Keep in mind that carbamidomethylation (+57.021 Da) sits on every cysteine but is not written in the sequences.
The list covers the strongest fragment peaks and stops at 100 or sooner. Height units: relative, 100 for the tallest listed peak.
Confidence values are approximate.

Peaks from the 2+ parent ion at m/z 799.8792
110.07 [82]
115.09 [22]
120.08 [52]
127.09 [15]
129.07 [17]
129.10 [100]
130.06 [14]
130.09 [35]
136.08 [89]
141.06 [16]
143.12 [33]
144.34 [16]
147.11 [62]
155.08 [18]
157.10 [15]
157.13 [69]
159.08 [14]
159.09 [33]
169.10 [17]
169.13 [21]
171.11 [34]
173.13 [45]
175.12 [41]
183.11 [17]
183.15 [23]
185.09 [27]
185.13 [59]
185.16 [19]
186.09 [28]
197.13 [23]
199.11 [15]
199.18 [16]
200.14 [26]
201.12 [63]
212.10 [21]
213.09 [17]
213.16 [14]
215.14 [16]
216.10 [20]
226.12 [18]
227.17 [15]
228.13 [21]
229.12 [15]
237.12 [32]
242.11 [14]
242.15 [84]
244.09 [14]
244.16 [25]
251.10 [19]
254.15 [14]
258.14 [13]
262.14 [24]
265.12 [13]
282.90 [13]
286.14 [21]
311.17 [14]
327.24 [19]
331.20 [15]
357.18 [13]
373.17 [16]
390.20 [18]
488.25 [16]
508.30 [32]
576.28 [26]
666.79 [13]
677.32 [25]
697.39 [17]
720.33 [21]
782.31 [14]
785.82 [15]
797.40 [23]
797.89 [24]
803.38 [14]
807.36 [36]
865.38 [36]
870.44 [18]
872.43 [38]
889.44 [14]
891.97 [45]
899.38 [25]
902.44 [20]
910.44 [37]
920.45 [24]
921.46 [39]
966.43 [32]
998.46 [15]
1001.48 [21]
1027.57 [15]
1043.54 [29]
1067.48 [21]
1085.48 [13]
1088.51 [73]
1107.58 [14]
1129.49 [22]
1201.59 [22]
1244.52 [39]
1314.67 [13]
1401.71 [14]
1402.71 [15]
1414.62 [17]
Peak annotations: 147.11 = y1 +K; 262.14 = y2 +D; 390.20 = y3 +Q; 576.28 = y4 +W; 677.32 = y5 +T; 865.38 = y7 +GM; 966.43 = y8 +T; 1129.49 = y9 +Y; 1244.52 = y10 +D; 1414.62 = y12 +GL; 185.13 = b2 +AL; 242.15 = b3 +G; 129.10 = y1-H2O; 130.09 = y1-NH3; 373.17 = y3-NH3; 157.13 = a2; 286.14 = internal-GLD; 136.08 = imm(Y); 159.09 = imm(W)
Possible sequences:
- ALGLDYTGMTWQDK 0.99
Chemical formula: C71H107N17O23S; Precursor mass error: -0.5 ppm; Matched intensity: 30%; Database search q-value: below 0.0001; Source protein: Xaa-Pro aminopeptidase 1 (XPNPEP1, A0A671WIK1); Organism: Sparus aurata

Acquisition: organism=Sparus aurata. Peptides were generated by digestion with trypsin. Data acquired on Q Exactive.